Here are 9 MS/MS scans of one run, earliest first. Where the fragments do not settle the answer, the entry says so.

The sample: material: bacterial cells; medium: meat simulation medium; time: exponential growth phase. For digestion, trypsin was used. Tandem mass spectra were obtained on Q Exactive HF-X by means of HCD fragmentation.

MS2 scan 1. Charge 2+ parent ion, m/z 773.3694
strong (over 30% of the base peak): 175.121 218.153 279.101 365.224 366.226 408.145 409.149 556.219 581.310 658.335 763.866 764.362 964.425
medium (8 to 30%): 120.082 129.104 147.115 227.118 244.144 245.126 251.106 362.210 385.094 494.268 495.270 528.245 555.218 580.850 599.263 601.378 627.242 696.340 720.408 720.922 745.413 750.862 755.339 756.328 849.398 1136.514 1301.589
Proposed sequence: SRGFANSEDTAFSR with an M+1 precursor - 0.90
Elemental formula: C64H97N21O24
Matched peaks: 120.082 is Imm-F, 175.121 is y1, 227.118 is b2-NH3, 244.144 is b2, 245.126 is y2-NH3, 581.310 is y5, 696.340 is y6, 763.866 is precursor-H2O^2, 764.362 is precursor-NH3^2, 849.398 is b8, 964.425 is b9, 1136.514 is b11, 1301.589 is y12

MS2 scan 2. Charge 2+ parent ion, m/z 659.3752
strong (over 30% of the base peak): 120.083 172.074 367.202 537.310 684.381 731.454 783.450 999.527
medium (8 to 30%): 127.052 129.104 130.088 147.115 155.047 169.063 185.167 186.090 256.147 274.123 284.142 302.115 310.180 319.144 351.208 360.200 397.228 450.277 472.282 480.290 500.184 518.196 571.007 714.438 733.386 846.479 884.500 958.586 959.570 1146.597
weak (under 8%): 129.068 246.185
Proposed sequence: AGTENIPAIVGFK with an M+1 precursor - 0.98
Elemental formula: C60H97N15O18
Matched peaks: 120.083 is Imm-F, 129.068 is b2, 129.104 is y1-H2O, 130.088 is y1-NH3, 147.115 is y1, 351.208 is y3, 450.277 is y4, 731.454 is y7, 958.586 is y9

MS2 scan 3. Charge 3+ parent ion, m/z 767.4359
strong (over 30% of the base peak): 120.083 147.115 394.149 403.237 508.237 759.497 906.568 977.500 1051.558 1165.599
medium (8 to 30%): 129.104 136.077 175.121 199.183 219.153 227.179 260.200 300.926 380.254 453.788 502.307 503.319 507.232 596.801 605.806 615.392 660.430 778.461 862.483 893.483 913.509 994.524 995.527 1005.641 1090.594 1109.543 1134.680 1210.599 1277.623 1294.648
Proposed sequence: IPRPPVVFVENGTDYLVVER with an M+1 precursor - 0.99
Elemental formula: C106H167N27O30
Matched peaks: 120.083 is Imm-F, 136.077 is Imm-Y, 175.121 is y1, 380.254 is b7^2, 403.237 is y3, 453.788 is b8^2, 502.307 is y4, 503.319 is b9^2, 615.392 is y5, 660.430 is b6, 759.497 is b7, 778.461 is y6, 893.483 is y7, 906.568 is b8, 977.500 is y8-NH3, 994.524 is y8, 995.527 is y8 isotope, 1005.641 is b9, 1051.558 is y9, 1134.680 is b10, 1165.599 is y10, 1277.623 is y11-NH3, 1294.648 is y11

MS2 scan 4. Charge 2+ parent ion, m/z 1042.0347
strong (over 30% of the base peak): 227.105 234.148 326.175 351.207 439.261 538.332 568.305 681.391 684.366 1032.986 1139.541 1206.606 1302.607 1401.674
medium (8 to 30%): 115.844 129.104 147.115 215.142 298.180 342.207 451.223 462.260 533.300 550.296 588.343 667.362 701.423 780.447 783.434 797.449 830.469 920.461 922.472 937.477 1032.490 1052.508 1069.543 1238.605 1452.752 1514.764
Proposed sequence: ELPEVLVYSDGM(+15.99)TVADISK with an M+1 precursor - 0.70; alternatively ELPEVLVYSDGM(+15.99)TVADLSK with an M+1 precursor - 0.30
Matched peaks, taking the likeliest candidate: 129.104 is y1-H2O, 147.115 is y1, 215.142 is a2, 227.105 is PE internal, 234.148 is y2, 326.175 is PEV internal, 342.207 is EVL internal, 439.261 is LPEV internal, 451.223 is b4-H2O, 462.260 is y4, 533.300 is y5, 538.332 is PEVLV internal, 550.296 is b5-H2O, 568.305 is b5, 681.391 is b6, 920.461 is y17^2, 937.477 is y9, 1052.508 is y10, 1139.541 is y11, 1238.605 is y12-CH4SO, 1302.607 is y12, 1401.674 is y13, 1514.764 is y14

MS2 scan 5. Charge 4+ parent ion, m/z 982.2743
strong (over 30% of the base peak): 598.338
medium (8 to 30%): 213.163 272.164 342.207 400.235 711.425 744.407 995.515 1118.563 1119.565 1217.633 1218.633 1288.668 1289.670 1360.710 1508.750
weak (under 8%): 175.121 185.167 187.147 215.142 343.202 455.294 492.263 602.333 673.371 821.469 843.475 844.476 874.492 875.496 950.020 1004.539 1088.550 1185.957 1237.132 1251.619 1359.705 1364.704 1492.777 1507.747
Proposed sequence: TLGVALSGATAPEVGKPGFVLADNEIEFGVGIHGEPGYR with an M+1 precursor - 0.60
Matched peaks: 175.121 is y1, 187.147 is a2, 215.142 is b2, 272.164 is b3, 492.263 is y4, 1218.633 is y36^3, 1237.132 is y23^2, 1288.668 is y12, 1289.670 is y12 isotope

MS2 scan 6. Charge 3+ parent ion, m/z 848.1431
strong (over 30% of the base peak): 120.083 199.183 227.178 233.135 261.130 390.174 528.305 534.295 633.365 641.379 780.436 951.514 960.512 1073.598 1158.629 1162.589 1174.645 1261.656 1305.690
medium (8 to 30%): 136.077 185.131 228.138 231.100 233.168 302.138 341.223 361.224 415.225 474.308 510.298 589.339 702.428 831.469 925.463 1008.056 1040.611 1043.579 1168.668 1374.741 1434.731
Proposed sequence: LLTEALGDKVQLVGD(-18.01)DLFVTNTAK - 0.20; alternatively LLTEALGDKVQLVGDD(-18.01)LFVTNTAK - 0.20
Matched peaks, taking the likeliest candidate: 120.083 is Imm-F, 185.131 is AL internal, 199.183 is a2, 227.178 is b2, 228.138 is VQ internal, 231.100 is TE internal, 302.138 is TEA internal, 341.223 is VQL internal, 415.225 is LTEA internal, 510.298 is b5-H2O, 528.305 is b5, 534.295 is y5, 633.365 is y6, 641.379 is b12^2, 780.436 is y7, 951.514 is y18^2, 1008.056 is y19^2, 1040.611 is b10, 1043.579 is y20^2, 1158.629 is y22^2, 1162.589 is y11, 1168.668 is b11, 1261.656 is y12, 1374.741 is y13

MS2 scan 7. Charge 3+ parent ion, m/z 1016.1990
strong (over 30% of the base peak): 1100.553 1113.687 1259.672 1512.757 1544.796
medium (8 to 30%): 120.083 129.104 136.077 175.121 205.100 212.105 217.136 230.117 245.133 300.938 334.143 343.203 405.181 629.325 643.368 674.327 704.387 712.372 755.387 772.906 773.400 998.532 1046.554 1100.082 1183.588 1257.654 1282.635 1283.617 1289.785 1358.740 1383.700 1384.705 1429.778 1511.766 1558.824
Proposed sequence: KQVGMVFQQPNPFPFSIYDNVTYGLR with an M+1 precursor - 0.60
Matched peaks: 120.083 is Imm-F, 136.077 is Imm-Y, 175.121 is y1, 629.325 is b11^2, 643.368 is b6, 772.906 is y13^2, 1046.554 is b9, 1100.553 is y9, 1257.654 is b11, 1544.796 is y13

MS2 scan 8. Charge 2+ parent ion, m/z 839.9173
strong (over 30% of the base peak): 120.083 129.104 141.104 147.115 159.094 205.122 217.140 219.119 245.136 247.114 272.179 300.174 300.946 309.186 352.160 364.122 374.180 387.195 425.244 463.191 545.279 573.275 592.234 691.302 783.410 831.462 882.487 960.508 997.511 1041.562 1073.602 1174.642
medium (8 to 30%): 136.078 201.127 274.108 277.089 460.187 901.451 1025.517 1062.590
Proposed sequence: LWSDAPLVDISEM(+15.99)VS with an M+1 precursor - 0.99
Elemental formula: C74H116N16O26S
Matched peaks: 159.094 is Imm-W, 205.122 is y2, 272.179 is a2, 274.108 is SDA internal, 300.174 is b2, 352.160 is y3, 364.122 is SEM(+15.99) internal, 425.244 is PLVD internal, 460.187 is WSDA internal, 463.191 is y4-H2O, 545.279 is a5, 573.275 is b5, 783.410 is b7, 882.487 is b8, 997.511 is b9, 1041.562 is y10-CH4SO

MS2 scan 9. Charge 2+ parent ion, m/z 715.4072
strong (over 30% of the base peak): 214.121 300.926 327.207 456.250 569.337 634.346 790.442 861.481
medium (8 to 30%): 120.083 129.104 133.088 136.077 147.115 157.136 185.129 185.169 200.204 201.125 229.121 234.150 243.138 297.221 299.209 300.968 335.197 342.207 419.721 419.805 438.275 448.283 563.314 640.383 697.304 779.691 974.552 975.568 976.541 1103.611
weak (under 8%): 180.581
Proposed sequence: (+43.01)-AVLELAGVADITSK - 0.90
Elemental formula: C62H108N16O22
Matched peaks: 129.104 is y1-H2O, 147.115 is y1, 157.136 is LA-CO internal, 185.129 is LA internal, 201.125 is DI-CO internal, 214.121 is b2, 229.121 is DI internal, 234.150 is y2, 243.138 is LE internal, 299.209 is a3, 327.207 is b3, 335.197 is y3, 342.207 is VLE internal, 448.283 is y4, 456.250 is b4, 563.314 is y5, 569.337 is b5, 634.346 is y6, 640.383 is b6, 790.442 is y8, 861.481 is y9, 1103.611 is y11